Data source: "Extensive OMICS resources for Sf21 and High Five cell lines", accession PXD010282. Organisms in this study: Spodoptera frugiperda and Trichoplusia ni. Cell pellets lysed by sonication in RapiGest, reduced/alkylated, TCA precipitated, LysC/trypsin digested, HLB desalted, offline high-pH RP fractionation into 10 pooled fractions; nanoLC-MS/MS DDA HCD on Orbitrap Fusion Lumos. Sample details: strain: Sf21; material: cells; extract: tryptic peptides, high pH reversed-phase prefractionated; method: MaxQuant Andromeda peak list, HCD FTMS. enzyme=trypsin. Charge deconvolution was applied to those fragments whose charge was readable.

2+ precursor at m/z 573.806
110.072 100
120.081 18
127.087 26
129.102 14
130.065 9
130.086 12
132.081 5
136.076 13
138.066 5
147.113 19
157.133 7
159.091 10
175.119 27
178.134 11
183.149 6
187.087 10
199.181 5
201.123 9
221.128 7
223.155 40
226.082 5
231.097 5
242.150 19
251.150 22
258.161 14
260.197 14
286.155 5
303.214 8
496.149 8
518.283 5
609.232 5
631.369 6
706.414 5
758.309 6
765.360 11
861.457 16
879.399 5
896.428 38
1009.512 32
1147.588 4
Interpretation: VWTEIEELK (firm, 99%)
Modifications: none
Molecular formula: C53H83N11O17
Calculated mass: 1145.5968 Da
Explained intensity: 20%
Precursor neutral mass: 1145.597 Da
Explained peaks:
- y1-H2O, 129.102
- y1-NH3, 130.086
- y1, 147.113
- immonium W, 159.091
- a2, 258.161
- y2, 260.197
- b2, 286.155
- y4, 518.283
- y5, 631.369
- y7, 861.457